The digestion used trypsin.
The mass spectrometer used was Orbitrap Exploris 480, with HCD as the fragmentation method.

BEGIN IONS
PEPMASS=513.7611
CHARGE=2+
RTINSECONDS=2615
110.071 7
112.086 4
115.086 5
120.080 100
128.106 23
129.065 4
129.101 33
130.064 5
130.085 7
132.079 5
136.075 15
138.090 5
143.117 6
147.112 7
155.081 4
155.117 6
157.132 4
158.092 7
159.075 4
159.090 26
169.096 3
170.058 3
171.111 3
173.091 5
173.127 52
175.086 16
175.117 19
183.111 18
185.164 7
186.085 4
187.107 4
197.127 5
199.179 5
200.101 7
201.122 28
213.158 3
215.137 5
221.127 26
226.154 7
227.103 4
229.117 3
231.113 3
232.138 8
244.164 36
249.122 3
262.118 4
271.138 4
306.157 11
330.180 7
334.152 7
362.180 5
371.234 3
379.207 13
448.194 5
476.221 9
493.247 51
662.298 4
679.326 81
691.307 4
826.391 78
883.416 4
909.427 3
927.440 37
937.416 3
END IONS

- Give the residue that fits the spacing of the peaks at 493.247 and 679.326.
  Taking the difference yields 186.079, in agreement with tryptophan (W), residue mass 186.079.

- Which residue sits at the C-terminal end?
  Residue: arginine (R).

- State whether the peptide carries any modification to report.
  Modifications to report: none.

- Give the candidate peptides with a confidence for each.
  {"VTFWNFGR": 0.99}

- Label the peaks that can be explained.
  112.086 = immonium R-NH3, 120.080 = immonium F, 158.092 = y(1)-NH3, 159.090 = immonium W, 173.127 = a(2), 175.117 = y(1), 183.111 = b(2)-H2O, 201.122 = b(2), 221.127 = int(TF-CO), 231.113 = int(TF-H2O), 232.138 = y(2), 249.122 = int(TF), 262.118 = int(NF), 306.157 = int(FW-CO), 330.180 = b(3)-H2O, 334.152 = int(FW), 362.180 = y(3)-NH3, 379.207 = y(3), 448.194 = int(FWN), 476.221 = y(4)-NH3, 493.247 = y(4), 662.298 = y(5)-NH3, 679.326 = y(5), 826.391 = y(6), 909.427 = y(7)-H2O, 927.440 = y(7)

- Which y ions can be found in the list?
  y1, y2, y3, y4, y5, y6 and y7.